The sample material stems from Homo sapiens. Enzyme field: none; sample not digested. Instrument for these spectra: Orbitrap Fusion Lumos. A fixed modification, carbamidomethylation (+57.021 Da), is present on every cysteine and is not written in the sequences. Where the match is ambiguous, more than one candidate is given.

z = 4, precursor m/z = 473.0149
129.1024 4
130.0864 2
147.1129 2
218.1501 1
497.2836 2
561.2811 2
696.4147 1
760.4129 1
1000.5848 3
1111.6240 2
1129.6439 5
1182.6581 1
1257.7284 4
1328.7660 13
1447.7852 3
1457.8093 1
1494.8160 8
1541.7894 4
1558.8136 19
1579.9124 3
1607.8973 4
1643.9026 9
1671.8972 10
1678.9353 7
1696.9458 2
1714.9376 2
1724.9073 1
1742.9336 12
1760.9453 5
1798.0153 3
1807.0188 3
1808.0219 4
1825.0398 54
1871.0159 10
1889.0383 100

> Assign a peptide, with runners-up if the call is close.
  RM(+15.99)KEAKEKRQEQIAK, probability 0.99

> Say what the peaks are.
129.1024 (y1-H2O), 130.0864 (y1-NH3), 147.1129 (y1), 218.1501 (y2), 497.2836 (b4-CH4SO), 561.2811 (b4), 696.4147 (b6-CH4SO), 760.4129 (b6), 1000.5848 (y8), 1111.6240 (y9-H2O), 1257.7284 (y10), 1328.7660 (y11), 1457.8093 (y12), 1494.8160 (b12-CH4SO), 1541.7894 (b12-NH3), 1558.8136 (b12), 1607.8973 (b13-CH4SO), 1643.9026 (a13), 1671.8972 (b13), 1678.9353 (b14-CH4SO), 1714.9376 (y14-H2O), 1742.9336 (b14), 1889.0383 (precursor)

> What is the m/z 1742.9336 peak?
Ion: b14. m/z: 1742.9336. Corresponds to the first 14 residues (RMKEAKEKRQEQIA), charge 1+.